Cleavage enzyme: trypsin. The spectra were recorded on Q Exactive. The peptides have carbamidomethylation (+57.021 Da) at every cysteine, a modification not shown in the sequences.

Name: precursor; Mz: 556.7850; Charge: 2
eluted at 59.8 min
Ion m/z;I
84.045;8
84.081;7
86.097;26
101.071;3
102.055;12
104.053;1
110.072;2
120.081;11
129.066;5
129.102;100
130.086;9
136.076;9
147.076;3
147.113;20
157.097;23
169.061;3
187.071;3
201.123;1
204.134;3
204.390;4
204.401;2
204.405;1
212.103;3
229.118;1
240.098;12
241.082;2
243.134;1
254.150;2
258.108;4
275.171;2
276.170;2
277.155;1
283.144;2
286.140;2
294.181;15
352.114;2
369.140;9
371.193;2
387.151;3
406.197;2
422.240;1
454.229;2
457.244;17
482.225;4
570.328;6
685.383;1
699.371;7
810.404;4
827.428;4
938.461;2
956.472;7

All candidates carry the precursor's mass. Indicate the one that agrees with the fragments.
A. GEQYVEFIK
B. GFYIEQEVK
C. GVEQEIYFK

Answer C: GVEQEIYFK. Matching the b and y ions to the spectrum gives 2 for A, 1 for B and 9 for C.

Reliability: 99%
Peaks accounted for:
84.05 immonium E-H2O
84.08 immonium K-NH3
86.10 immonium L/I
101.07 immonium Q
102.06 immonium E
120.08 immonium F
129.10 a2
130.09 y1-NH3
136.08 immonium Y
147.11 y1
157.10 b2
201.12 int(VE-CO)
229.12 int(VE)
240.10 int(EQ-H2O)
243.13 int(EI)
258.11 int(EQ)
276.17 y2-H2O
277.16 y2-NH3
286.14 b3
294.18 y2
369.14 int(EQE-H2O)
371.19 int(QEI)
387.15 int(EQE)
406.20 int(EIY)
457.24 y3
570.33 y4
699.37 y5
810.40 y6-NH3
827.43 y6
938.46 y7-H2O
956.47 y7